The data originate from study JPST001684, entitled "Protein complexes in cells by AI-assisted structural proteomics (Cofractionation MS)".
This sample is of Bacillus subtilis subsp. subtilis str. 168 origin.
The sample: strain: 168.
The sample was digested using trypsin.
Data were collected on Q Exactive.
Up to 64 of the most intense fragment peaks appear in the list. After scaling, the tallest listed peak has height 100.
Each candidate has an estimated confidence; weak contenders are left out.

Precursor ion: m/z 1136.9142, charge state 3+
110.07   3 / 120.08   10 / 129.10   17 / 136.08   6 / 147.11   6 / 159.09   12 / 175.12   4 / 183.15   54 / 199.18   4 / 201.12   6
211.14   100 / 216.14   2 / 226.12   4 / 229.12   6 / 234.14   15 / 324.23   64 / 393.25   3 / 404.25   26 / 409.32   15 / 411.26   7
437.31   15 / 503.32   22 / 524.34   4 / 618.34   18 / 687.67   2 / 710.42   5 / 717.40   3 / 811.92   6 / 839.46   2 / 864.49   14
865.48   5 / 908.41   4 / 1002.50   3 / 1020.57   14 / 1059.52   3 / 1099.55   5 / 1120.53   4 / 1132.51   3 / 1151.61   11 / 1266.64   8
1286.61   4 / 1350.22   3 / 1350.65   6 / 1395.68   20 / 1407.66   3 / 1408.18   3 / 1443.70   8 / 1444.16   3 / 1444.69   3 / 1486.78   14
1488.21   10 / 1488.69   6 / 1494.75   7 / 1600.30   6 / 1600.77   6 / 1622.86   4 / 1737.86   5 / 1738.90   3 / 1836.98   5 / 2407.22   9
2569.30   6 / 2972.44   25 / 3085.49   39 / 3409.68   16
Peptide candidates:
#1 IPIISADEYGWVEVVDKVEDMGVFVDVGLSK (prob. 99%)
Calculated mass: 3407.7211 Da
Mass error: -0.1 ppm
Share of listed intensity explained: 81%
Taxon: Bacillus subtilis
Observed mass: 3407.721 Da
Peak annotations:
110.07   3 unassigned / 120.08   10 Imm-F / 129.10   17 y1-H2O+ / 136.08   6 Imm-Y / 147.11   6 y1+ / 159.09   12 Imm-W / 175.12   4 unassigned / 183.15   54 a2+ / 199.18   4 unassigned / 201.12   6 IS internal
211.14   100 b2+ / 216.14   2 y2-H2O+ / 226.12   4 unassigned / 229.12   6 VE internal / 234.14   15 y2+ / 324.23   64 b3+ / 393.25   3 unassigned / 404.25   26 y4+ / 409.32   15 a4+ / 411.26   7 PIIS internal
437.31   15 b4+ / 503.32   22 y5+ / 524.34   4 b5+ / 618.34   18 y6+ / 687.67   2 unassigned / 710.42   5 b7+ / 717.40   3 y7+ / 811.92   6 y15++ / 839.46   2 b8+ / 864.49   14 y8+
865.48   5 unassigned / 908.41   4 unassigned / 1002.50   3 b9+ / 1020.57   14 y10+ / 1059.52   3 b10+ / 1099.55   5 unassigned / 1120.53   4 unassigned / 1132.51   3 unassigned / 1151.61   11 y11+ / 1266.64   8 y12+
1286.61   4 unassigned / 1350.22   3 unassigned / 1350.65   6 unassigned / 1395.68   20 y13+ / 1407.66   3 y25++ / 1408.18   3 unassigned / 1443.70   8 unassigned / 1444.16   3 unassigned / 1444.69   3 b26-H2O++ / 1486.78   14 unassigned
1488.21   10 unassigned / 1488.69   6 unassigned / 1494.75   7 y14+ / 1600.30   6 unassigned / 1600.77   6 unassigned / 1622.86   4 y15+ / 1737.86   5 y16+ / 1738.90   3 unassigned / 1836.98   5 y17+ / 2407.22   9 y22+
2569.30   6 unassigned / 2972.44   25 y27+ / 3085.49   39 y28+ / 3409.68   16 unassigned